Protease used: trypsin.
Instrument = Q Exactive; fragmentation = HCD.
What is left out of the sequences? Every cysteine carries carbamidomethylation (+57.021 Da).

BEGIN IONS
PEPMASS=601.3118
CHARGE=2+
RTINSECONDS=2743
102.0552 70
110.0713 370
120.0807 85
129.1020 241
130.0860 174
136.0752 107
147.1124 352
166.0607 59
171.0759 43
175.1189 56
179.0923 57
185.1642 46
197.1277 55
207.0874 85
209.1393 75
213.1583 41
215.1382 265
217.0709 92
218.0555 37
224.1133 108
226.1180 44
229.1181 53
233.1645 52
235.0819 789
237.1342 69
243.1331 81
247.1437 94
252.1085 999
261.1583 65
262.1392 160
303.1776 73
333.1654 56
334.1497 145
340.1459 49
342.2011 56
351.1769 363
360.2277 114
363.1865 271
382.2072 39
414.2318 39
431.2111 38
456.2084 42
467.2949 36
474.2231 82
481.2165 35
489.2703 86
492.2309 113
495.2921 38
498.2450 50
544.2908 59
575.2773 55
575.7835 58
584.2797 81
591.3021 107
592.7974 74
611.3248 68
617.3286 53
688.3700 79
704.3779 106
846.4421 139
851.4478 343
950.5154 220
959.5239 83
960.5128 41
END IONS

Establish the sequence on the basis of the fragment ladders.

Neutral mass 1200.609 Da (precursor m/z 601.3118, 2+).

y series, read from the C-terminus, beginning at water plus a proton (19.018):
y1 147.1124: +128.0946 = K
y2 262.1392: +115.0268 = D
y3 363.1865: +101.0473 = T
y4 492.2309: +129.0444 = E
y5 591.3021: +99.0712 = V
y6 704.3779: +113.0758 = L/I
y7 851.4478: +147.0699 = F
y8 950.5154: +99.0676 = V
From the last y ion to the whole peptide (MH+): 251.10 = possibly H + N (order not shown)

Starting from a proton (1.007), the b series reads from the N-terminus:
b2 252.1085: +251.1012 = possibly H + N (order not shown)
b3 351.1769: +99.0684 = V
b4 498.2450: +147.0681 = F
b5 611.3248: +113.0798 = L/I

These steps get as far as <gap 251.1012>VFLVETDK, leaving the gaps open. I and L are not distinguished.

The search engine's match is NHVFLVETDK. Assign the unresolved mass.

251.1012 Da is NH, whose residues add up to 251.102.
The peptide's calculated mass is 1200.614 Da.

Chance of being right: 99%
Ion assignments: 147.1124 y1; 262.1392 y2; 363.1865 y3; 492.2309 y4; 591.3021 y5; 704.3779 y6; 851.4478 y7; 950.5154 y8; 544.2908 y9^2+; 252.1085 b2; 351.1769 b3; 498.2450 b4; 611.3248 b5; 129.1020 y1-18; 130.0860 y1-17; 474.2231 y4-18; 235.0819 b2-17; 333.1654 b3-18; 334.1497 b3-17; 481.2165 b4-17; 224.1133 a2; 592.7974 p-17^2+; 185.1642 int. LV-28; 209.1393 int. HV-28; 213.1583 int. LV; 229.1181 int. VE; 233.1645 int. FL-28; 237.1342 int. HV; 247.1437 int. VF; 261.1583 int. FL; 342.2011 int. LVE; 360.2277 int. VFL; 489.2703 int. FLVE; 102.0552 imm E; 110.0713 imm H; 120.0807 imm F